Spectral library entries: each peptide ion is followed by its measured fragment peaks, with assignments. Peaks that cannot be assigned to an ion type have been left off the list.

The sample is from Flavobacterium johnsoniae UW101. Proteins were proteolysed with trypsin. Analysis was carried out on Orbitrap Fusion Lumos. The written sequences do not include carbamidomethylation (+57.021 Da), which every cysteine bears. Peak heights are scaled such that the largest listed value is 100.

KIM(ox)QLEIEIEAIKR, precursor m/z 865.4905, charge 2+
175.118 47 y1
215.138 18 internal-LE-CO
243.132 11 internal-LE
276.099 13 internal-M(ox)Q
303.212 12 y2
325.221 16 b3-CH4SO
389.182 12 internal-IM(ox)Q
487.334 38 y4
616.375 23 y5
729.456 34 y6
833.493 16 parent-CH4SO^2
858.499 52 y7
971.583 82 y8
1082.614 20 y9-H2O
1100.624 100 y9
1213.703 61 y10
1324.734 28 y11-NH3
1341.765 33 y11
1424.799 49 y12-CH4SO
1537.882 21 y13-CH4SO
Confidence: confident